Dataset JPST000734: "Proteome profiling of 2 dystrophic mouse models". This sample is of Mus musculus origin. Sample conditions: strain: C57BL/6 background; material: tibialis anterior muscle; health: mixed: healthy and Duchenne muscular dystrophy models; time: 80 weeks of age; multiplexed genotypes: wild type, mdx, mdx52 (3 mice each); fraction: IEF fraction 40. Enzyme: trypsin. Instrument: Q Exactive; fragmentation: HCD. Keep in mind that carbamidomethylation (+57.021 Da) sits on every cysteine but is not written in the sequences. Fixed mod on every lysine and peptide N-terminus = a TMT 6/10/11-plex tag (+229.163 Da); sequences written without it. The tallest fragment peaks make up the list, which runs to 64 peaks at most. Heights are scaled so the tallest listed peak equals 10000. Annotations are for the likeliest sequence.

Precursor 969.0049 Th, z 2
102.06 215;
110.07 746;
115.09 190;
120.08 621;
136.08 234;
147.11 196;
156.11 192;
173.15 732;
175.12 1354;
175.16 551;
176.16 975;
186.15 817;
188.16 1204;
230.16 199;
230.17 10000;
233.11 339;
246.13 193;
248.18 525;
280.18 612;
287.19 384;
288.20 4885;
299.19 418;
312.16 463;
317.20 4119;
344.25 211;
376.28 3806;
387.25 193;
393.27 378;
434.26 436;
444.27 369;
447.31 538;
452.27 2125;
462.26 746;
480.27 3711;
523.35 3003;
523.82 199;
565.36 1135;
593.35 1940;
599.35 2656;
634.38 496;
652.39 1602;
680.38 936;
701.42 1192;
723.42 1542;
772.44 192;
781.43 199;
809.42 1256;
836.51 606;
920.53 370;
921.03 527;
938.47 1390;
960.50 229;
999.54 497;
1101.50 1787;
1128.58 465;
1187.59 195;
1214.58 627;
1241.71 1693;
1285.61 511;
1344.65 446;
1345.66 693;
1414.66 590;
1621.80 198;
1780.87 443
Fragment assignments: intact tag 230.17 | b1 317.20 | y1 376.28 | b2 480.27 | y2 523.35 | a2 452.27 | b3 593.35 | b7 1101.50 | y3 652.39 | y4 723.42 | b6 938.47 | b5 809.42 | a3 565.36 | b4 680.38 | b2-H2O 462.26 | y9 13C 1345.66 | b8 1214.58 | imm. F 120.08 | y5 836.51 | b10 1414.66 | b9 1285.61 | y6 999.54 | y3-H2O 634.38 | y7 1128.58 | y9 1344.65 | imm. Y 136.08 | imm. E 102.06 | a5 781.43
Hits:
1. SYLSEEM[+31.9898]IAEFK [0.90]
Modifications: dioxidation on M7
Calculated mass: 1935.9905 Da
Precursor mass error: +2.4 ppm
Protein's organism: Mus musculus
Observed mass: 1935.995 Da
Order not fixed by the main ion series: none